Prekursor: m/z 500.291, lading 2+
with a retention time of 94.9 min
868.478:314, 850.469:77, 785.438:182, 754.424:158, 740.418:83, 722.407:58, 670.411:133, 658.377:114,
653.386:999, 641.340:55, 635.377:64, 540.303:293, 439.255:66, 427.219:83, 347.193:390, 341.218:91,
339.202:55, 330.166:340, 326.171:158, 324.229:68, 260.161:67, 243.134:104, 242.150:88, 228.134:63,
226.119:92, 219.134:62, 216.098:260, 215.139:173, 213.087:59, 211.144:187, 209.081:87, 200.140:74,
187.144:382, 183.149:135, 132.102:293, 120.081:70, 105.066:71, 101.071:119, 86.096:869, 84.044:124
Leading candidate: TLDPLISQL (prob. 95%)
Mods: none
Molecular formula: C45H78N10O15
Calculated monoisotopic mass: 998.5648 Da
Explained intensity: 86%
Backbone bonds with an ion: 7 of 8
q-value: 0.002
Protein match: FIGNL1-interacting regulator of recombination and mitosis (FIRRM, Q9NSG2)
Residues: 309-317
Organism: Homo sapiens
Order not shown by the fragments: T1-L2
What each peak is: 653.386 is b6, 86.096 is imm. L/I, 347.193 is y3, 187.144 is a2, 330.166 is b3, 868.478 is b8, 132.102 is y1, 540.303 is b5, 216.098 is int(SQ), 211.144 is int(PL), 785.438 is y7, 215.139 is b2, 326.171 is int(LDP), 183.149 is int(PL-CO), 670.411 is y6, 84.044 is imm. Q-NH3, 101.071 is imm. Q, 243.134 is y2-NH3, 242.150 is y2-H2O, 740.418 is b7, 427.219 is b4, 850.469 is b8-H2O, 324.229 is int(PLI), 260.161 is y2, 439.255 is int(LDPL), 635.377 is b6-H2O, 213.087 is int(DP), 722.407 is b7-H2O

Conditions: The sample analysed here came from Homo sapiens. Conditions of this sample: run type: fraction series; strain: SK-N-MC expressing HLA-A*02:01; material: cells; health: Ewing sarcoma; treatment: untreated; extract: HLA class I peptides (bb7.2 immunoprecipitation); fraction: 10. The samples were not digested with a protease. Tandem mass spectra were obtained on Orbitrap Fusion.